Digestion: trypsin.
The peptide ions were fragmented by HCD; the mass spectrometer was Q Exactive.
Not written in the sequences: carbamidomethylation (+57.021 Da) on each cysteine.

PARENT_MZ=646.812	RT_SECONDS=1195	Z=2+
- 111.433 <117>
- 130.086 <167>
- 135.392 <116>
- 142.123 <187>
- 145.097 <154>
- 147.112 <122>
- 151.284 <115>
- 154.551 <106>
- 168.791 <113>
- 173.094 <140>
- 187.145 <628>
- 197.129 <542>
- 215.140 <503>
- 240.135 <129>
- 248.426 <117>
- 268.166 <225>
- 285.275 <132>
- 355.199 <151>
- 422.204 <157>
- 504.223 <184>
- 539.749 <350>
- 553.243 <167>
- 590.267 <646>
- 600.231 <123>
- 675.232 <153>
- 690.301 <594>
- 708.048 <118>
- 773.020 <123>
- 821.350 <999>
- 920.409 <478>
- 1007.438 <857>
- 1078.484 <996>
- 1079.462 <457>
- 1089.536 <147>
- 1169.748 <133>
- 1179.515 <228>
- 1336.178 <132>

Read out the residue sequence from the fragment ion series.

The neutral mass calculated from the precursor m/z 646.812 and charge 2+ is 1291.609 Da.

From the C-terminus, the y series, with water plus one proton (19.018) as its origin:
y1 147.112: +128.094 = K
y? 422.204: +275.092 = maybe M(+15.99) + Q; order not shown
y? 553.243: +131.039 = M
y? 690.301: +137.058 = H
y? 821.350: +131.049 = M
y? 920.409: +99.059 = V
y? 1007.438: +87.029 = S
y? 1078.484: +71.046 = A
y? 1179.515: +101.031 = T
Mass difference, last y ion to MH+: 113.10 = L/I

Sequence with mass gaps: LTASVMHM[275.092]K. Read L as L or I.

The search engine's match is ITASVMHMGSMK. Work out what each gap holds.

GSM accounts for the 275.092 gap (calc. 275.094).
Total: 1291.609 Da calculated, 1291.609 Da from the precursor.

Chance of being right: 99%
Annotation:
y1-NH3+: 130.086
y1+: 147.112
a2+: 187.145
b2-H2O+: 197.129
b2+: 215.140
b3-H2O+: 268.166
b4-H2O+: 355.199
y4+: 422.204
y9++: 504.223
y10++: 539.749
y5+: 553.243
y11++: 590.267
y6+: 690.301
y7+: 821.350
y8+: 920.409
y9+: 1007.438
y10+: 1078.484
y11+: 1179.515